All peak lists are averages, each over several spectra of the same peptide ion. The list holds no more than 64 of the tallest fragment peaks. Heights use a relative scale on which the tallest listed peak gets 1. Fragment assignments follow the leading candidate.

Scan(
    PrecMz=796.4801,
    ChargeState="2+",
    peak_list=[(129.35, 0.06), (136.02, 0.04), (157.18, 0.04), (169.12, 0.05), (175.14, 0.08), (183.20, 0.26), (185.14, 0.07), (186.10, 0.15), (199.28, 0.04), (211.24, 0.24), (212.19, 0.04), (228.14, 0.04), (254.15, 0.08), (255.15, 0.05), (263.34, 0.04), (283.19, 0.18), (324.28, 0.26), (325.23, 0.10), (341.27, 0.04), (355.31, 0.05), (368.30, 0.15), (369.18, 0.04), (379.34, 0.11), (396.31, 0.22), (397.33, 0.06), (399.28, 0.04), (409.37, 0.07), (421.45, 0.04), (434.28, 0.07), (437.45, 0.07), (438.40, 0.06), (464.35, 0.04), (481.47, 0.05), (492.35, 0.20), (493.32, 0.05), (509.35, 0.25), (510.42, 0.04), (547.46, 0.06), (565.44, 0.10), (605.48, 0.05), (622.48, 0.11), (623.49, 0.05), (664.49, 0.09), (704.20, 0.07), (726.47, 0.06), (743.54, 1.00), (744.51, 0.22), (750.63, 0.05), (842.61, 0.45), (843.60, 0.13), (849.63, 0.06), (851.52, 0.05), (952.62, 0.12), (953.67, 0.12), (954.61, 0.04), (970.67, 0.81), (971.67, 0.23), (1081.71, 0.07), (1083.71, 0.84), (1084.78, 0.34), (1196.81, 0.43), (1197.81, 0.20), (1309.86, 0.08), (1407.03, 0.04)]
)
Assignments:
157.18,y1-18
169.12,b2-17
175.14,y1
186.10,b2
283.19,b3
368.30,a4
379.34,b4-17
396.31,b4
397.33,b4 iso1
434.28,y4
481.47,a5
492.35,b5-17
493.32,b5-17 iso1
509.35,b5
510.42,b5 iso1
547.46,y5
605.48,b6-17
622.48,b6
623.49,b6 iso1
704.20,y13^2
726.47,y7-17
743.54,y7
744.51,y7 iso1
750.63,b7
842.61,y8
843.60,y8 iso1
849.63,b8
952.62,y9-18
970.67,y9
971.67,y9 iso1
1083.71,y10
1084.78,y10 iso1
1196.81,y11
1309.86,y12
1407.03,y13
Candidate: ANPLLIQVPVLGTTR
Probability correct: 0.99
Elemental formula: C72H126N20O20; Calculated monoisotopic mass: 1590.9457 Da; Explained intensity: 74%; Backbone bonds with an ion: 10 of 14; Order not shown by the fragments: A1-N2, P9-V10, G12-T14

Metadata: Sample: Zea mays. Acquired with HCD fragmentation. The fragment scans are low resolution (about ±0.5 m/z).